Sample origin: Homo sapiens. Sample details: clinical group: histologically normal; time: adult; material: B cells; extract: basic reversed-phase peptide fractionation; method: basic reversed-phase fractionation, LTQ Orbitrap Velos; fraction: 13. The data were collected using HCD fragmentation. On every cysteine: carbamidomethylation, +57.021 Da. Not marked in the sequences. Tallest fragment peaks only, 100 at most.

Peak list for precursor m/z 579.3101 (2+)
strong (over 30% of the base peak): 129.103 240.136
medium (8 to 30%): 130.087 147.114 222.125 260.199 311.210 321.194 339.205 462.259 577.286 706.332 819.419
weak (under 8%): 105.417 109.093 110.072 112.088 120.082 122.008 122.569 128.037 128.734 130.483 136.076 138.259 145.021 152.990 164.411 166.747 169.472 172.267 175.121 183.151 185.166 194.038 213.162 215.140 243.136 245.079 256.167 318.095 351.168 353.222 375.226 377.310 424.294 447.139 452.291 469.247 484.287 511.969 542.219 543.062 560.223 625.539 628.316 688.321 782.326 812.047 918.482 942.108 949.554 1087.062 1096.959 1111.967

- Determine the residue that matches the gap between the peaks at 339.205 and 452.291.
  Observed 113.086, residue mass 113.084, matched to leucine or isoleucine (L/I).

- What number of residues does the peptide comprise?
  10 residues.

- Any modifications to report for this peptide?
  Yes. Modification entry: cyclisation to pyroglutamate on the N-terminus.

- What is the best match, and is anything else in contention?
  (-17.03)-QKVLEDSDLK - near certain

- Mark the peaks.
  y1-H2O (129.103), y1-NH3 (130.087), y1 (147.114), internal VL-CO (185.166), internal VL (213.162), internal LE-CO (215.140), b2-H2O (222.125), b2 (240.136), internal LE (243.136), internal ED (245.079), y2 (260.199), a3 (311.210), internal DSD (318.095), b3-H2O (321.194), b3 (339.205), y3 (375.226), a4 (424.294), internal EDSD (447.139), b4 (452.291), y4 (462.259), y5 (577.286), y6-H2O (688.321), y6 (706.332), y7 (819.419), y8 (918.482)

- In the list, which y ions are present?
  y1, y2, y3, y4, y5, y6, y7 and y8.

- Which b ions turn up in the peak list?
  b2, b3 and b4.

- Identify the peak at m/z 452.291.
  m/z 452.291 is due to b4, that is, the first 4 residues (QKVL), charge 1+.